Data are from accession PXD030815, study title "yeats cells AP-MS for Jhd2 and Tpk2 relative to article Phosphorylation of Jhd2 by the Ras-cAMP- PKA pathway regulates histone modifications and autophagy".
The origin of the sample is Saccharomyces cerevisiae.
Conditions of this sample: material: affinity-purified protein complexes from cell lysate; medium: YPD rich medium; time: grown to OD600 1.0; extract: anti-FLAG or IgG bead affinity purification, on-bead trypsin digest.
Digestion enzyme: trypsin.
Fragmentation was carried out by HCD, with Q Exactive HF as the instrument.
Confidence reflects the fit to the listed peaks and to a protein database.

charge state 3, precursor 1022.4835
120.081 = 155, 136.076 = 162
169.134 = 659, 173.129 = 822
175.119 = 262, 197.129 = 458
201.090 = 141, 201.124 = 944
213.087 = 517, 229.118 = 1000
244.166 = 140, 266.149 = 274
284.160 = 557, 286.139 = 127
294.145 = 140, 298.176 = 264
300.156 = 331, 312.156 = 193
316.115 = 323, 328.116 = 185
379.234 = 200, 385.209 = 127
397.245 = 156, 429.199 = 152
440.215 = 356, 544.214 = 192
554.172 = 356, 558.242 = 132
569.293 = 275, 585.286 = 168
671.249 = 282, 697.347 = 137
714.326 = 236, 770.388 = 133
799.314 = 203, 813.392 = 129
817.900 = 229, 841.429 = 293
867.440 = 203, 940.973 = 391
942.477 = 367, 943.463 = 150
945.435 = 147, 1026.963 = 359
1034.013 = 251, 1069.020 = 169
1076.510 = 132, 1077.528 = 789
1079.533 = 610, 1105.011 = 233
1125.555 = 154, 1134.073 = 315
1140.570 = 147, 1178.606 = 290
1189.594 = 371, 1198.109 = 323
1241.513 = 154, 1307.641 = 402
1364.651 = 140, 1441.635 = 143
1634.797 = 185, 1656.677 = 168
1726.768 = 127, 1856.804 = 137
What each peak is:
mz,ion
175.119,y1 +R
770.388,y6
841.429,y7 +A
942.477,y8 +T
1079.533,y9 +H
1178.606,y10 +V
1307.641,y11 +E
1634.797,y14 +NNV
817.900,y14^2
867.440,y15^2 +V
940.973,y16^2 +F
1034.013,y17^2 +W
1077.528,y18^2 +S
1134.073,y19^2 +I
1198.109,y20^2 +Q
671.249,b6
799.314,b7 +Q
1069.020,y18-17^2
1125.555,y19-17^2
1189.594,y20-17^2
554.172,b5-18
312.156,int PDV
328.116,int DDP
440.215,int PDVQ
120.081,immonium F
Putative peptide: EDDPDVQISWFVNNVEVHTAQTQTHR
Confidence: almost certain
Other contenders: nothing close
PTMs: none
Chemical formula: C132H197N39O46
Calculated monoisotopic mass: 3064.4275 Da
Explained intensity: 41%
Precursor neutral mass: 3064.429 Da
Termini: one end was not made by the enzyme
Residues the ladder does not order: E1-V6, N13-V15, Q21-H25